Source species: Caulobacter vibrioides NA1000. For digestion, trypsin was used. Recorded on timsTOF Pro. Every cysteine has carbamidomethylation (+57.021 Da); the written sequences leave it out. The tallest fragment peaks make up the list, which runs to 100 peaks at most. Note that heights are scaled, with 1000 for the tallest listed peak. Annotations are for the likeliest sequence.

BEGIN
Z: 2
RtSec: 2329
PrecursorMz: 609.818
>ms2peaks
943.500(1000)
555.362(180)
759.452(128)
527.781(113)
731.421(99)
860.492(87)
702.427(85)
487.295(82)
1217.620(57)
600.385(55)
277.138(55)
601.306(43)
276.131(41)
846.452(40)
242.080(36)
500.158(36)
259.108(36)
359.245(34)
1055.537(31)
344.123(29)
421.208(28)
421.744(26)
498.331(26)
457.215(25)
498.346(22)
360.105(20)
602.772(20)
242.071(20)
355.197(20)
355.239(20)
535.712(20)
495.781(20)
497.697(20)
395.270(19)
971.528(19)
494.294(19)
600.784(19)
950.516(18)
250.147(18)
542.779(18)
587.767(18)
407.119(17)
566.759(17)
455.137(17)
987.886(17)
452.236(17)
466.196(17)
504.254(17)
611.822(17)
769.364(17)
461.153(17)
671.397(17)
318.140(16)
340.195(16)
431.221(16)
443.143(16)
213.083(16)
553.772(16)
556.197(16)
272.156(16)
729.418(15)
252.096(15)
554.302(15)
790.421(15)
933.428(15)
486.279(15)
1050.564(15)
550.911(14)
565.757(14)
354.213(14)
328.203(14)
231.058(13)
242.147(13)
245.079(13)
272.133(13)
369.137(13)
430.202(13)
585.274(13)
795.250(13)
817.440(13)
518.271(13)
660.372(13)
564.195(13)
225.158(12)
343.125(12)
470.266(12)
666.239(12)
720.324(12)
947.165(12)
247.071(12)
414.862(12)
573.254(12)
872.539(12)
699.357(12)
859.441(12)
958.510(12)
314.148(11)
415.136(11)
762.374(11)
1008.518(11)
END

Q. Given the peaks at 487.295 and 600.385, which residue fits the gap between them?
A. The two peaks differ by 113.090; this matches leucine or isoleucine (L/I), residue mass 113.084.

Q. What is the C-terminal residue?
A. R, that is, arginine.

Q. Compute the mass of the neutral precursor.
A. In daltons, 1217.621, from (m/z − 1.00728) × 2.

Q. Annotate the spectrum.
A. y(3)+ +IAR = 359.245; y(4)+ +Q = 487.295; y(5)+ +L = 600.385; y(6)+ +M = 731.421; y(7)+ +D = 846.452; y(8)+ +P = 943.500; b(2)+ +FQ = 276.131; y(4)-NH3+ = 470.266; y(9)-NH3++ = 527.781; b(2)-NH3+ = 259.108; precursor-NH3++ = 601.306; internal-LQ = 242.147

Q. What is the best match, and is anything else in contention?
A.
1. FQPDMLQIAR (99%)